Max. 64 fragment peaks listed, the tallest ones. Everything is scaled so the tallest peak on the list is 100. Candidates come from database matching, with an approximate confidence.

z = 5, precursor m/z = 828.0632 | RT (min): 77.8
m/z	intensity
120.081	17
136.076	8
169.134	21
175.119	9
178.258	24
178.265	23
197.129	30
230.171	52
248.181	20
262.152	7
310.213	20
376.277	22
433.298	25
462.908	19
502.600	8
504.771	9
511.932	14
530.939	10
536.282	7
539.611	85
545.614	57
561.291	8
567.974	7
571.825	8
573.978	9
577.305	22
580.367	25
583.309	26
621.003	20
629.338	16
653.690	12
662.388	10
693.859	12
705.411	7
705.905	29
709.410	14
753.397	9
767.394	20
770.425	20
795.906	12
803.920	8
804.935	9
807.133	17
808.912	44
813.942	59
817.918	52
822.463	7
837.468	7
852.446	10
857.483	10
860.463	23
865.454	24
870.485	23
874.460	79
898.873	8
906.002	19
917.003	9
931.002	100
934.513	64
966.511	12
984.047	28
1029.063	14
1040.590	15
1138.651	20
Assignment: (tmt)-AMESHK(tmt)DEFTIIPVLVGALSESK(tmt)EQEFGK(tmt)
Est. probability: 0.99
Alternatives: none
Formula: C175[13C]16H307N39[15N]4O55S
Theoretical neutral mass: 4135.2687 Da
Precursor mass error: +2.6 ppm
Backbone bonds with an ion: 23 of 28
Neutral mass: 4135.280 Da
Annotated peaks: 120.081 imm F, 169.134 PV-CO internal, 197.129 PV internal, 230.171 tag ion, 310.213 IPV internal, 376.277 y1, 433.298 y2, 462.908 b8^3, 511.932 b9^3, 545.614 b10^3, 561.291 b3, 571.825 b6^2, 580.367 y3, 583.309 b11^3, 621.003 b12^3, 629.338 b7^2, 662.388 y7^2, 693.859 b8^2, 705.905 y8^2, 709.410 y4, 767.394 b9^2, 770.425 y9^2, 804.935 y10-H2O^2, 808.912 b10-H2O^2, 813.942 y10^2, 817.918 b10^2, 837.468 y5, 865.454 b11-H2O^2, 870.485 y11^2, 874.460 b11^2, 906.002 y12^2, 931.002 b12^2, 934.513 y13^2, 966.511 y6, 984.047 y14^2, 1029.063 b14^2, 1040.590 y15^2, 1138.651 y17^2

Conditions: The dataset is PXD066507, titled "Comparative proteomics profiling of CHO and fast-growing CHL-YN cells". The analysed material came from Cricetulus griseus. The study compares the proteomes of antibody-producing Chinese hamster lung (CHL-YN) cells, antibody-producing CHO-K1 cells and Chinese hamster lung tissue. The aim is to find which features of the fast-growing CHL-YN host come from the tissue and which are unique to the cell line. Biological triplicates of each group were TMT10plex-labelled, pooled and fractionated into 24 fractions, so each run holds all groups. Sample conditions: tmt channels: CHO-K1-IgG cells, CHL-YN-IgG cells, lung tissue (triplicates); fraction: 24. Digest: trypsin. Spectra from Orbitrap Fusion Lumos, fragmentation method HCD.